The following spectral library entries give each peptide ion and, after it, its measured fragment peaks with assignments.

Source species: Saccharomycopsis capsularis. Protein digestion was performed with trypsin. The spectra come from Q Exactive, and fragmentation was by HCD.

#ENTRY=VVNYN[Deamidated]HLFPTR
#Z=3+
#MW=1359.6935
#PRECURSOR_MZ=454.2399
> 102.055|11
> 102.092|71
> 110.071|35 imm. H
> 113.071|8
> 115.087|9
> 116.071|8
> 120.081|26 imm. F
> 129.066|10
> 129.102|12
> 136.076|44 imm. Y
> 141.065|8
> 152.107|13
> 156.076|14
> 158.092|8 y1-NH3
> 161.091|10
> 170.117|11
> 171.149|100 a2
> 173.129|21
> 175.119|71 y1
> 197.128|49
> 199.144|14 b2
> 201.123|12
> 214.119|8
> 215.139|37
> 225.100|12
> 225.122|14
> 233.090|8
> 250.119|30
> 251.149|14
> 253.093|8
> 267.000|17
> 270.134|10
> 278.112|8
> 298.202|9
> 299.204|24
> 304.162|40
> 356.192|10 y3-NH3
> 373.218|20 y3
> 385.718|21 y6^2
> 409.211|30
> 436.228|9
> 465.752|45
> 493.486|7
> 500.262|9
> 509.269|59
> 520.288|59 y4
> 520.765|9
> 524.766|12 y8^2
> 529.762|11
> 537.781|8
> 541.779|9
> 548.222|8
> 550.787|8
> 559.791|65
> 564.262|12
> 579.316|7
> 581.788|10 y9^2
> 633.366|48 y5
> 684.681|8
> 714.361|8
> 770.426|25 y6
> 801.381|9
> 815.418|8
> 885.447|24 y7
$$$$
Match probability: 95%

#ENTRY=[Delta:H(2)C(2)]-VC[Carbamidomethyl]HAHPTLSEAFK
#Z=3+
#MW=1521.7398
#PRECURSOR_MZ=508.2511
> 101.071|15
> 102.055|12 imm. E
> 110.071|100 imm. H
> 120.081|83 imm. F
> 129.065|19
> 129.102|55 y1-H2O
> 130.064|19
> 130.085|48 y1-NH3
> 131.081|19
> 132.081|9
> 136.075|81
> 141.101|8
> 143.117|22
> 145.096|13
> 147.112|68 y1
> 159.058|8
> 159.076|16
> 159.091|21
> 170.059|13
> 171.111|14
> 175.118|19
> 181.095|11
> 181.109|12
> 183.148|94
> 195.075|8
> 199.107|12
> 201.122|9
> 209.102|22
> 211.143|26
> 233.163|7
> 239.112|8
> 240.096|11
> 240.133|8
> 244.164|26
> 258.125|14 a2
> 272.158|10
> 276.152|12
> 286.120|22 b2
> 288.117|17 int SEA
> 294.179|20 y2
> 302.143|22
> 311.131|10
> 328.151|14
> 332.168|14
> 341.215|46
> 365.217|13 y3
> 369.212|13
> 371.227|8
> 375.223|18
> 406.183|17 b7-H2O^2
> 423.177|23 b3
> 428.758|54
> 446.738|13 y8^2
> 491.260|28
> 494.214|23 b4
> 581.285|15 y5
> 603.277|11 a5
> 631.268|8 b5
> 646.372|76
> 694.372|11 y6
> 759.452|14
> 795.414|18 y7
> 856.504|12
> 892.462|18 y8
$$$$
Match probability: 90%

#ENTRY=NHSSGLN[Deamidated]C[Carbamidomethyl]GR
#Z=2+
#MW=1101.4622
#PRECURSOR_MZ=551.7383
> 110.071|79 imm. H
> 112.087|10 imm. R-NH3
> 115.087|5
> 116.071|6
> 120.081|14
> 122.071|4
> 129.102|33
> 130.086|12
> 147.112|14
> 158.092|19 y1-NH3
> 162.065|5
> 165.077|6
> 166.061|5
> 167.093|6
> 175.119|46 y1
> 178.061|5
> 179.092|13
> 186.124|6
> 190.061|7
> 190.097|6
> 191.117|5
> 195.088|13
> 207.087|23 int HS-H2O
> 212.103|15
> 215.138|6
> 217.072|7
> 218.056|5
> 224.112|12 a2
> 225.098|9 int HS
> 230.113|6
> 232.141|8 y2
> 234.099|6 b2-H2O
> 235.082|100 b2-NH3
> 252.108|81 b2
> 252.135|5
> 272.136|6
> 291.121|5
> 304.104|5
> 305.088|7
> 305.159|18
> 322.113|10 b3-NH3
> 339.141|7 b3
> 349.187|7
> 376.199|7
> 393.153|6
> 468.204|9
> 485.710|18 y9-H2O^2
> 490.702|5
> 494.712|12 y9^2
> 499.708|7
> 507.199|9 y4
> 525.218|7
> 525.705|28
> 533.281|12
> 534.219|13
> 534.714|26
> 542.730|5 precursor-H2O^2
> 543.220|12 precursor-NH3^2
> 630.394|5
> 677.302|21 y6
> 764.333|40 y7
> 833.350|8 y8-H2O
> 851.365|81 y8
> 861.350|6
$$$$
Match probability: 85%